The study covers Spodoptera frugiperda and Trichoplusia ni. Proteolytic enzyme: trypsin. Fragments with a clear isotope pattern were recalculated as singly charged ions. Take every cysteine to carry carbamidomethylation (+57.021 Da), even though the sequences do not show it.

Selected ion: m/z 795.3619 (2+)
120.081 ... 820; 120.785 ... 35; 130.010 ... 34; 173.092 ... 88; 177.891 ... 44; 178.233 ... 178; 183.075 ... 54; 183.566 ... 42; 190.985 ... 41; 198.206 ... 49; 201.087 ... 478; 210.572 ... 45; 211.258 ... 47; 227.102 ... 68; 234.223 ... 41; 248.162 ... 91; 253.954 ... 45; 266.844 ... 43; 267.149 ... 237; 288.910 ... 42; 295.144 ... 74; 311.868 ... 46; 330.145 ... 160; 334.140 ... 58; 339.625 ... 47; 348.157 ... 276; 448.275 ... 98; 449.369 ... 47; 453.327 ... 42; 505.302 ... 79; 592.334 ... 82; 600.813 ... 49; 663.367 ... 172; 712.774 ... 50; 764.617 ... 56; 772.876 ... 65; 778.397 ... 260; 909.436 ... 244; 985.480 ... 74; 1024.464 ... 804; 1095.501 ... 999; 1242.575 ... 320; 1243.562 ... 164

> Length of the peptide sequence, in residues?
15 amino acid residues.

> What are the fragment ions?
immonium F = 120.081, a2 = 173.092, b2-H2O = 183.075, b2 = 201.087, y2 = 248.162, int(FF-CO) = 267.149, int(FF) = 295.144, b3-H2O = 330.145, int(FAD) = 334.140, b3 = 348.157, y4 = 448.275, y5 = 505.302, y6 = 592.334, y7 = 663.367, y8 = 778.397, y9 = 909.436, y10 = 1024.464, y11 = 1095.501, y12 = 1242.575

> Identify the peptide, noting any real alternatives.
  EAFFADMDASGSITK (99%)

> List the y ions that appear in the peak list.
y2, y4, y5, y6, y7, y8, y9, y10, y11 and y12.

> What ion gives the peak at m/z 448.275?
The identity of the m/z 448.275 peak is y4: the last 4 residues (SITK), charge 1+.